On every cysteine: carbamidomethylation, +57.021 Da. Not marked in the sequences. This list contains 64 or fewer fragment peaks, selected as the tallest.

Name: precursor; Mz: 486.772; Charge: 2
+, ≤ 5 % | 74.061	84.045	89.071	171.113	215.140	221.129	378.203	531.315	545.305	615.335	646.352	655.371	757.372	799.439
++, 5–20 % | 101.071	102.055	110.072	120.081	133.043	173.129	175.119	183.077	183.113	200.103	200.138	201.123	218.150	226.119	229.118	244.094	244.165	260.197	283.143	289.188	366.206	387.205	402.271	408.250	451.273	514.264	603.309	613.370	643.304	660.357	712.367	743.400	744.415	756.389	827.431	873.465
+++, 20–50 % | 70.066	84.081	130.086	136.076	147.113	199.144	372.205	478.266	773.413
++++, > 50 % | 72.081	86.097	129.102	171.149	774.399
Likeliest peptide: VVNEELAAK, 99%
Modifications: none | Monoisotopic mass: 971.5288 Da | Explained intensity: 59% | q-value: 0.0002 | Taxon: Psylliodes chrysocephalus | Observed mass: 971.529 Da | Residues the ladder does not order: none
Matched peaks: y1 at 147.113 | y2 at 218.150 | y3 at 289.188 | y4 at 402.271 | y5 at 531.315 | y6 at 660.357 | y7 at 774.399 | y8 at 873.465 | b2 at 199.144 | y1-18 at 129.102 | y1-17 at 130.086 | y2-18 at 200.138 | y2-17 at 201.123 | y7-18 at 756.389 | y7-17 at 757.372 | a2 at 171.149 | NE internal at 244.094 | V immonium at 72.081 | E-18 immonium at 84.045 | K-17 immonium at 84.081 | L/I immonium at 86.097 | E immonium at 102.055

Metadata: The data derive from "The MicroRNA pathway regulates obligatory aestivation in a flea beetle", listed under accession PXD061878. The sample originates from Psylliodes chrysocephalus. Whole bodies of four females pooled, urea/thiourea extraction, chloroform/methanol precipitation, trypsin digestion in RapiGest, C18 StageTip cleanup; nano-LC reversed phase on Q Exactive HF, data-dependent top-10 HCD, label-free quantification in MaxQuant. The enzyme used for digestion was trypsin. The data were collected using HCD fragmentation.